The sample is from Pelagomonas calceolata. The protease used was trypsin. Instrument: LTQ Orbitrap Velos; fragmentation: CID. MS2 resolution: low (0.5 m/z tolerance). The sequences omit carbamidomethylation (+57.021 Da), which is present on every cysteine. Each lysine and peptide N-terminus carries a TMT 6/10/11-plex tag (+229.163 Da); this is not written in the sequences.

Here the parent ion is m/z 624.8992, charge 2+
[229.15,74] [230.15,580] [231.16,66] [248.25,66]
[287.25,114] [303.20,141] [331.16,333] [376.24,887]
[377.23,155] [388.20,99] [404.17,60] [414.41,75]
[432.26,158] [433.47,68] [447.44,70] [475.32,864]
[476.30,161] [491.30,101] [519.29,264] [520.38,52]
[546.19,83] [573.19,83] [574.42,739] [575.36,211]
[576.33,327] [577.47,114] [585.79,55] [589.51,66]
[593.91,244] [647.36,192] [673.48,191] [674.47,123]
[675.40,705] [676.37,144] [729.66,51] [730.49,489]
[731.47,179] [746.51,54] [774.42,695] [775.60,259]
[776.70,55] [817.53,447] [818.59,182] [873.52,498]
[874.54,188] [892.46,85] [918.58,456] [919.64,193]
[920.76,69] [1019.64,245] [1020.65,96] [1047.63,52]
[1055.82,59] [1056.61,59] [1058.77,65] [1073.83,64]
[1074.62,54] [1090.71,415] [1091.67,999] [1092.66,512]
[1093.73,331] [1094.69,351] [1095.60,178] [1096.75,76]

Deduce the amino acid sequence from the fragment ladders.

The precursor at m/z 624.8992 with charge 2+ has a neutral mass of 1247.784 Da.

y-ion ladder, read starting at the C-terminus, from H2O plus a proton (19.018):
y1 376.24: +357.22 = K(+229.16)
y2 475.32: +99.08 = V
y3 574.42: +99.10 = V
y4 673.48: +99.06 = V
y5 730.49: +57.01 = G
y6 817.53: +87.04 = S
y7 918.58: +101.05 = T
Gap between the last y ion and the whole peptide (MH+): 330.21 = T with the terminal +229.16

From the N-terminus, the b series, with one proton (1.007) as its origin:
b1 331.16: +330.15 = T with the terminal +229.16
b2 432.26: +101.10 = T
b3 519.29: +87.03 = S
b4 576.33: +57.04 = G
b5 675.40: +99.07 = V
b6 774.42: +99.02 = V
b7 873.52: +99.10 = V
Delta (MH+ - H2O - last b): 357.26 = K(+229.16)

Result: TTSGVVVK, 1247.785 Da (calculated).

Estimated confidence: almost certain
Annotation:
y1 376.24
y2 475.32
y3 574.42
y4 673.48
y5 730.49
y6 817.53
y7 918.58
b1 331.16
b2 432.26
b3 519.29
b4 576.33
b5 675.40
b6 774.42
b7 873.52
a1 303.20
a2 404.17
a3 491.30
a5 647.36
a6 746.51
y1 isotope 377.23
y2 isotope 476.30
b3 isotope 520.38
y3 isotope 575.36
b4 isotope 577.47
b5 isotope 676.37
y5 isotope 731.47
b6 isotope 775.60
y6 isotope 818.59
b7 isotope 874.54
y7 isotope 919.64